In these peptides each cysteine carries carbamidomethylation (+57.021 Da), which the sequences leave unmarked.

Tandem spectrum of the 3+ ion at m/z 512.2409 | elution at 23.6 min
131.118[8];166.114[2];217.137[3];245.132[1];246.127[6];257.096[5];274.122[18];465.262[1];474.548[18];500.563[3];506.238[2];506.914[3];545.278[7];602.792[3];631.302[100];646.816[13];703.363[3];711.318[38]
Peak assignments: y2^2 +RR (166.114) | y8^2 (465.262) | y9^2 +C (545.278) | y10^2 +D (602.792) | y11^2 +G (631.302) | y12^2 +C (711.318) | y12^3 (474.548) | b2 +LC (274.122) | a2 (246.127) | precursor-18^3 (506.238)
Ranking:
1. LCGDCGLAVEERR (prob. 0.99)
PTMs: only the fixed ones
Formula: C60H103N21O22S2
Theoretical neutral mass: 1533.7028 Da
Share of listed intensity explained: 84%
Cleavages seen: 6 of 12
Neutral mass: 1533.701 Da
Order not shown by the fragments: G6-E11

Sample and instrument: Experimental condition: run type: standard. The method of fragmentation was HCD. The sample consists of synthetic peptides.